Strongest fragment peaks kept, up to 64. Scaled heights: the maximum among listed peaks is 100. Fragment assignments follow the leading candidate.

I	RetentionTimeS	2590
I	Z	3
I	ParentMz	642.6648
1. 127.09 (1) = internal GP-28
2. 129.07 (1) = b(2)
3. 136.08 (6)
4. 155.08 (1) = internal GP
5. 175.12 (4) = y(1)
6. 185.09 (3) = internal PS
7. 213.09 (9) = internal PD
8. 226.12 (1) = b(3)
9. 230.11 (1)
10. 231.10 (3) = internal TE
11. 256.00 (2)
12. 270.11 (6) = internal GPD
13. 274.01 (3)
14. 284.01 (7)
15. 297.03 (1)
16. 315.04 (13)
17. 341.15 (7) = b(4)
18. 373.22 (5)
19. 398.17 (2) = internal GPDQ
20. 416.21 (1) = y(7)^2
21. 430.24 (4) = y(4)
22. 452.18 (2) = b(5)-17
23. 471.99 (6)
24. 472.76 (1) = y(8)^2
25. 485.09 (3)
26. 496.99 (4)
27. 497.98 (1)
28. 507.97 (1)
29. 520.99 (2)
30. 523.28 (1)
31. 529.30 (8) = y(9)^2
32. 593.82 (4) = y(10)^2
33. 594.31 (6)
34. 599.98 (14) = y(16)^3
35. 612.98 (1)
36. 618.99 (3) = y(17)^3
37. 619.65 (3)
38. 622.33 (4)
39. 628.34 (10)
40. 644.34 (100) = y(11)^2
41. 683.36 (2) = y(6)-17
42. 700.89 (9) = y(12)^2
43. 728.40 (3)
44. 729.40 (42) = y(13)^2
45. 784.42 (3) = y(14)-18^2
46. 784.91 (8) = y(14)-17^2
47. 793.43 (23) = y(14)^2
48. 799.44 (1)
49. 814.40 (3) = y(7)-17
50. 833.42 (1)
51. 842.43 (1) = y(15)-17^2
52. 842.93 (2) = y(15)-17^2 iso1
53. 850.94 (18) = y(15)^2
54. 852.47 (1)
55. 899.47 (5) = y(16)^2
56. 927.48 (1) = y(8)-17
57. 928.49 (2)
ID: AGPDQGITEILMNRPSAR
Posterior probability: 99%
Modified residues: none
Error: -3.3 ppm
Protein: Enoyl-CoA hydratase domain-containing protein 2, mitochondrial (ECHDC2, Q86YB7)
Location: 36-53
Taxon: Homo sapiens
Residues whose order the peaks leave open: M12-R14, P15-A17

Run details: Source species: Homo sapiens. MS2 fragmentation method: HCD.